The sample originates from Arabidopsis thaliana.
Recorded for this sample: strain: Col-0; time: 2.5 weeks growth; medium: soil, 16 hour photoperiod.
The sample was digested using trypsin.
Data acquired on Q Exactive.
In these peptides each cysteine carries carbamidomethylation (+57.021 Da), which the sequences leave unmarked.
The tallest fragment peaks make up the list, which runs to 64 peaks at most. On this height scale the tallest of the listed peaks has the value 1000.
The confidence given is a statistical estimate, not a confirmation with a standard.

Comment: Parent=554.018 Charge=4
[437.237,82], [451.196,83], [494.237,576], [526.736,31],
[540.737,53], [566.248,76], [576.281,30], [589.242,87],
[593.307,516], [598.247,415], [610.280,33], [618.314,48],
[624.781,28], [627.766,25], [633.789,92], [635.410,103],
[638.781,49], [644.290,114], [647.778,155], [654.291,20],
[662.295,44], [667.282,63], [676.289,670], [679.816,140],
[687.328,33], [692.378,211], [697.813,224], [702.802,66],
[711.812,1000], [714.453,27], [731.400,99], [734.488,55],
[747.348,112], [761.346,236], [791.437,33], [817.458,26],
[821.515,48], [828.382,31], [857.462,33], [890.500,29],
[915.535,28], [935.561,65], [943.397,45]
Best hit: PGFLM(+15.99)EHDHDVGAVVVGFDR [50%] or P(+15.99)GFLMEHDHDVGAVVVGFDR [45%]
Same sequence; the site is what is uncertain.
Measured neutral mass: 2212.043 Da
Interpreted peaks (top candidate):
451.196  b12(3+)
494.237  y4
540.737  b9(2+)
576.281  y5-17
589.242  b10-18(2+)
593.307  y5
598.247  b10(2+)
638.781  b11-18(2+)
647.778  b11(2+)
667.282  b12-18(2+)
676.289  b12(2+)
692.378  y6
702.802  b13-18(2+)
711.812  b13(2+)
761.346  b14(2+)
791.437  y7
828.382  b7
943.397  b8